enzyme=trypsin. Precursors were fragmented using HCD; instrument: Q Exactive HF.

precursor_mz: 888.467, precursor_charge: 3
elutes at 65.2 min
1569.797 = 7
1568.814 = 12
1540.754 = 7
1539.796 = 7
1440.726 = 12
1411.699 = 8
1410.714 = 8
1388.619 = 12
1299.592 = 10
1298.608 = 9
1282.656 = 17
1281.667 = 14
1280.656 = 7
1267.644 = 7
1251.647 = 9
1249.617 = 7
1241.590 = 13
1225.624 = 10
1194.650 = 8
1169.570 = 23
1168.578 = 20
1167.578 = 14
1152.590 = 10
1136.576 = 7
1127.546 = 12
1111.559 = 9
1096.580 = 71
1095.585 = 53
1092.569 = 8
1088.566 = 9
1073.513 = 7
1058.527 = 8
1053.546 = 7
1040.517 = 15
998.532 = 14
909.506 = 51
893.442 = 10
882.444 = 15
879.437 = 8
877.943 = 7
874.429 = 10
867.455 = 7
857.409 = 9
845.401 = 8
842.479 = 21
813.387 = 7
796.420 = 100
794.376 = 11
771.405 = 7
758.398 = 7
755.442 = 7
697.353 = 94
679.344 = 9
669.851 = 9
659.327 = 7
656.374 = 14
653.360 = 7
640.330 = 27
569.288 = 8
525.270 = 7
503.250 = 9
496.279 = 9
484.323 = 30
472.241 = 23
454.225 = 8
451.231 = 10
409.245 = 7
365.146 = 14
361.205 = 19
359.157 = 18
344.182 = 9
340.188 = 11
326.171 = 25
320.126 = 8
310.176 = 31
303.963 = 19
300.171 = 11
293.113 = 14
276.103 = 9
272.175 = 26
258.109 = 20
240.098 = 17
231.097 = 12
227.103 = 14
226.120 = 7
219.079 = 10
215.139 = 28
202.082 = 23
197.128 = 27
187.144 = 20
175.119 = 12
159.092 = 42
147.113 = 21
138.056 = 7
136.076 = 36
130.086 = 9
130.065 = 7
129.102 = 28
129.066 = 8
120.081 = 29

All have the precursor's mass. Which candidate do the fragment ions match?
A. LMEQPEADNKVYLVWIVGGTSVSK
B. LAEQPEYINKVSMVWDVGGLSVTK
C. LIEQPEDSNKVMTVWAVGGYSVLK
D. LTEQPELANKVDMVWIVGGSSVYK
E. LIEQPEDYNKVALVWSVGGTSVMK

Select D (LTEQPELANKVDMVWIVGGSSVYK). Matched fragment ions of the b and y series: 1 for A, 4 for B, 1 for C, 19 for D and 2 for E.

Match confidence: 99%
Interpreted peaks:
ion	m/z
y8	796.420
y7	697.353
y20²⁺	1096.580
y10	1095.585
y9	909.506
W immonium	159.092
Y immonium	136.076
y2	310.176
y1-H2O	129.102
b2	215.139
b2-H2O	197.128
y6	640.330
internal WI-CO	272.175
b3-H2O	326.171
internal GGS	202.082
b4	472.241
y1	147.113
a2	187.144
internal EQ	258.109
internal TEQ	359.157
internal EQ-H2O	240.098
internal PE	227.103
b14	1568.814
y13	1440.726
internal TE	231.097
internal PEL	340.188
internal WI	300.171
y1-NH3	130.086
y7-H2O	679.344
b12²⁺	669.851
y4	496.279
b3	344.182
y11	1194.650
internal QP	226.120
y3	409.245
internal PELANK	653.360
internal PELAN	525.270
y14	1539.796
b15²⁺	877.943